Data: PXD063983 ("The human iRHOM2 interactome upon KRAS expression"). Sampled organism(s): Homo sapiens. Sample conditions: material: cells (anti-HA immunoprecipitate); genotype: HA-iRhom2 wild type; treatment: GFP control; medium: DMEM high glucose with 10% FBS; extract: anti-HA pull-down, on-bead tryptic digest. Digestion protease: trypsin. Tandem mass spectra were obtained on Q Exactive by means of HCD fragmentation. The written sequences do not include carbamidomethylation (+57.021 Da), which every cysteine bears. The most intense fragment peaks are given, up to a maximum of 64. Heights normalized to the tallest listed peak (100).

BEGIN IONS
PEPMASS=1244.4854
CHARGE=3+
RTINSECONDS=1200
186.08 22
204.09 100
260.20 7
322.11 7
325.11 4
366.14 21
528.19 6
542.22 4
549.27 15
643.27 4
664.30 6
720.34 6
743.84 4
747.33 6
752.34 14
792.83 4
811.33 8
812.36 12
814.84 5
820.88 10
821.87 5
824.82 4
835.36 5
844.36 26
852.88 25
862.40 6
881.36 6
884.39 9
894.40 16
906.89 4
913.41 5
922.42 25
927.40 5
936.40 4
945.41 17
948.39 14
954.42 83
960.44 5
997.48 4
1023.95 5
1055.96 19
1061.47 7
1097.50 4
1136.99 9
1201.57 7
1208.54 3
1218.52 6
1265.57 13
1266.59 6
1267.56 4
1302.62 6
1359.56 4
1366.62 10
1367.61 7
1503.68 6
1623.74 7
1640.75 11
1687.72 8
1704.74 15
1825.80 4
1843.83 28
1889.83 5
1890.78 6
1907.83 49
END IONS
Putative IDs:
* SN[Glycan:HexNAc2Hex10]HTGFLHM[Oxidation]DCEIK (0.90)
PTMs: an N-glycan of composition HexNAc2Hex10 on N2 and oxidation on M9
Molecular formula: C147H235N23O84S2
Calculated monoisotopic mass: 3730.4266 Da
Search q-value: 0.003
Protein: Inactive rhomboid protein 2 (RHBDF2, Q6PJF5)
Protein positions: 583-596
Organism: Homo sapiens
Neutral mass: 3730.434 Da
Fragment assignments: 260.20: y2; 549.27: y4; 664.30: y5; 811.33: y6; 948.39: y7; 1061.47: y8; 1208.54: y9; 1265.57: y10; 1366.62: y11; 1503.68: y12; 752.34: y12²⁺; 747.33: y6-CH4SO; 884.39: y7-CH4SO; 997.48: y8-CH4SO; 1201.57: y10-CH4SO; 1302.62: y11-CH4SO; 720.34: y12-CH4SO²⁺; 322.11: b3-NH3; 186.08: ox HexNAc-H2O; 204.09: ox HexNAc; 366.14: ox HexHexNAc; 528.19: ox Hex2HexNAc; 852.88: Y0²⁺; 954.42: Y1²⁺; 1055.96: Y2²⁺; 1136.99: Y3²⁺; 1704.74: Y0; 1907.83: Y1